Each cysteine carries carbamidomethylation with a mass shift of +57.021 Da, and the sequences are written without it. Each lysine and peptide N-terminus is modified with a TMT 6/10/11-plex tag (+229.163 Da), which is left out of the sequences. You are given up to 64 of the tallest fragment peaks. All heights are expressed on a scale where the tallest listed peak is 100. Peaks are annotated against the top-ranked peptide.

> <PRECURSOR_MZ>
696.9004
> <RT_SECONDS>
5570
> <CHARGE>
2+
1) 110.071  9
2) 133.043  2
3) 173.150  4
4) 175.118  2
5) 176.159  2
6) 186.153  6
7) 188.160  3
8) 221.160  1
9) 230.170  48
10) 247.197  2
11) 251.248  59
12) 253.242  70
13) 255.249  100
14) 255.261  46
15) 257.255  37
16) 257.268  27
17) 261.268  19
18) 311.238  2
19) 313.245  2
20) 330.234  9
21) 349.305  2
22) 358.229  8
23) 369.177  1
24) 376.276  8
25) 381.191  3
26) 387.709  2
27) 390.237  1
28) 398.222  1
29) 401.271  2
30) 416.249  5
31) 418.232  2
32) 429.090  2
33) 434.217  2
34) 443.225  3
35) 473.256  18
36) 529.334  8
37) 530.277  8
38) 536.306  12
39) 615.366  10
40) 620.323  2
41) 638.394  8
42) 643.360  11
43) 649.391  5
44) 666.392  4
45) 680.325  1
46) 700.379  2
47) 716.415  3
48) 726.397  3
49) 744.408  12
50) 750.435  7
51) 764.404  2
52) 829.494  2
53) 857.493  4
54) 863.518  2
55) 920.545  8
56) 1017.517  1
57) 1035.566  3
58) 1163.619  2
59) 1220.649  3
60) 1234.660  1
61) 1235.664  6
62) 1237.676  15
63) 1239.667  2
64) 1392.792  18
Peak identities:
376.276 y1
536.306 y2
649.391 y3
750.435 y4
863.518 y5
920.545 y6
1035.566 y7
358.229 b1
473.256 b2
530.277 b3
643.360 b4
744.408 b5
857.493 b6
1017.517 b7
726.397 b5-H2O
330.234 a1
615.366 a4
716.415 a5
829.494 a6
1392.792 parent
133.043 imm. C(cam)
230.170 whole tag
Leading candidate: QDGLTLCK (confident)
Chemical formula: C54[13C]8H107N13[15N]2O18S; Theoretical neutral mass: 1391.7848 Da; Error: +1.0 ppm; Intensity explained: 30%; Source protein: Aldehyde dehydrogenase 16 family, member A1 (A0A3Q2FW60); Residues: 245-252; Species: Cyprinodon variegatus; Neutral mass: 1391.786 Da; Residues the ladder does not order: none

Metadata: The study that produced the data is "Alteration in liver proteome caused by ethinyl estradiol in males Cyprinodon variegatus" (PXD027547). The sample was sourced from Cyprinodon variegatus. The sample: run type: fraction series; material: liver; sex: male; TMT mix: 5 ethinyl estradiol 100 ng/L pools and 5 solvent control (DMSO) pools; time: 7 days exposure. Digestion: trypsin. The peptides were measured on LTQ Orbitrap Elite.